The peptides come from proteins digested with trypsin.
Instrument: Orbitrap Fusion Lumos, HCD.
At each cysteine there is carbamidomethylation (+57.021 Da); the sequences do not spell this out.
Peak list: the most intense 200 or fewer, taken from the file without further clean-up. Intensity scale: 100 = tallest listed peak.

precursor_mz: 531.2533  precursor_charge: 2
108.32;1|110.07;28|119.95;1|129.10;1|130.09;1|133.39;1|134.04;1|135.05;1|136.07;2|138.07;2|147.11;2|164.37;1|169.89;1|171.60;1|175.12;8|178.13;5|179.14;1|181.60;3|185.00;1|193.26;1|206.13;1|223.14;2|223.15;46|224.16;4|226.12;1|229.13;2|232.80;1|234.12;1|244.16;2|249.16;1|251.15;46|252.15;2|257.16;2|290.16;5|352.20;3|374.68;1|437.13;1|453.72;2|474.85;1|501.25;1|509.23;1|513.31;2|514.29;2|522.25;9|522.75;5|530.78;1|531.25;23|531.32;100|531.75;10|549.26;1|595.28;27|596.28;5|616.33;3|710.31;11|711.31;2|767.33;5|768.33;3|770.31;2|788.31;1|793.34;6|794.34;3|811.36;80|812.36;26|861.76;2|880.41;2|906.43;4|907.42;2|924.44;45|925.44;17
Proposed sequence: HLTDGM[Dioxidation]TVR
Confidence in the match: 85%
Also possible: something unlisted 15%
Modifications: dioxidation on M6; Elemental formula: C42H72N14O16S; Theoretical neutral mass: 1060.4971 Da; Explained intensity: 71%; Bonds covered: 6 of 8; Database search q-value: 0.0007; Neutral mass: 1060.492 Da; Order not shown by the fragments: G5-T7
Fragment assignments: immonium H = 110.07, y1 = 175.12, a2 = 223.15, a2 isotope = 224.16, b2 = 251.15, b2 isotope = 252.15, y2-NH3 = 257.16, b3 = 352.20, internal-TDGM[Dioxidation] = 437.13, y8-H2O++ = 453.72, parent-H2O++ = 522.25, parent-H2O++ isotope = 522.75, parent++ = 531.25, parent++ isotope = 531.75, y5 = 595.28, y5 isotope = 596.28, y6 = 710.31, y6 isotope = 711.31, b7-H2O = 770.31, b7 = 788.31, y7-H2O = 793.34, y7 = 811.36, y7 isotope = 812.36, y8-H2O = 906.43, y8-H2O isotope = 907.42, y8 = 924.44, y8 isotope = 925.44